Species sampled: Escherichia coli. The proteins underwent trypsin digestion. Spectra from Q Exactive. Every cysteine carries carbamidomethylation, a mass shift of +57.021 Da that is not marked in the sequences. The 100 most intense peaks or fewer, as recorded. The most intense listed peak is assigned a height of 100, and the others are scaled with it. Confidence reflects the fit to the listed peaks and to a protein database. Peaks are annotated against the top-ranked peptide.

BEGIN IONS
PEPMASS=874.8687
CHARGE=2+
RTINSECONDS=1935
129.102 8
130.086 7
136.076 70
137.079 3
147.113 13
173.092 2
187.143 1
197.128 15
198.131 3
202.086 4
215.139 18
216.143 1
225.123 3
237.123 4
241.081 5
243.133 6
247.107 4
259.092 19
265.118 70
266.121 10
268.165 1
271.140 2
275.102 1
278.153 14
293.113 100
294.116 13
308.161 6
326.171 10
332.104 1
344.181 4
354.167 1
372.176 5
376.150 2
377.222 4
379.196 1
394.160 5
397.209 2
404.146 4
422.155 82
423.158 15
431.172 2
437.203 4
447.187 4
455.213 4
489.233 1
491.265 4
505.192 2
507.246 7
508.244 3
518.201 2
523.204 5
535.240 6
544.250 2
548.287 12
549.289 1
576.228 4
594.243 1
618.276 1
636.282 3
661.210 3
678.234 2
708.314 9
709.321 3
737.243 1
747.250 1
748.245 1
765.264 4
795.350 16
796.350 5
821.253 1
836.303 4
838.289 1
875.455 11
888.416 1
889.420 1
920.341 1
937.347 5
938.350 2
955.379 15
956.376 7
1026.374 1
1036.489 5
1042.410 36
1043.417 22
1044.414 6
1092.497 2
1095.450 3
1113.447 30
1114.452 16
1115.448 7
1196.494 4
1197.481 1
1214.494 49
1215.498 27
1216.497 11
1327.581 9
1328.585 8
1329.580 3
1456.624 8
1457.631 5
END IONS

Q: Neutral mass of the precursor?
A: By the relation M = (m/z − 1.00728) × 2, M is 1747.723 Da.

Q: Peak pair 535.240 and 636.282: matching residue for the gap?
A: gap=101.042; residue=threonine (T); residue mass=101.048

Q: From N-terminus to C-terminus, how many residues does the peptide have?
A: A total of 15 residues.

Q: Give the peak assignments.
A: 129.102 (y1-H2O); 130.086 (y1-NH3); 136.076 (imm Y); 137.079 (imm Y 13C); 147.113 (y1); 173.092 (internal TA); 187.143 (internal IT-CO); 197.128 (internal IT-H2O); 198.131 (internal IT-H2O 13C); 215.139 (internal IT); 216.143 (internal IT 13C); 225.123 (internal EI-H2O); 241.081 (internal EE-H2O); 243.133 (internal EI); 259.092 (internal EE); 265.118 (a2); 266.121 (a2 13C); 271.140 (internal GNV); 275.102 (b2-H2O); 278.153 (y2); 293.113 (b2); 294.116 (b2 13C); 326.171 (internal EIT-H2O); 332.104 (internal CGN); 344.181 (internal EIT); 354.167 (internal EEI-H2O); 372.176 (internal EEI); 377.222 (y3); 394.160 (a3); 404.146 (b3-H2O); 422.155 (b3); 423.158 (b3 13C); 431.172 (internal CGNV); 491.265 (y4); 507.246 (a4); 508.244 (a4 13C); 535.240 (b4); 548.287 (y5); 549.289 (y5 13C); 618.276 (b5-H2O); 636.282 (b5); 708.314 (y6); 709.321 (y6 13C); 795.350 (y7); 796.350 (y7 13C); 955.379 (y8); 956.376 (y8 13C); 1042.410 (y9); 1043.417 (y9 13C); 1044.414 (y9 13C2); 1113.447 (y10); 1114.452 (y10 13C); 1115.448 (y10 13C2); 1196.494 (y11-H2O); 1214.494 (y11); 1215.498 (y11 13C); 1216.497 (y11 13C2); 1327.581 (y12); 1328.585 (y12 13C); 1329.580 (y12 13C2); 1456.624 (y13); 1457.631 (y13 13C)

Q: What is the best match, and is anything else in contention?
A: YEEITASCSCGNVMK (99%)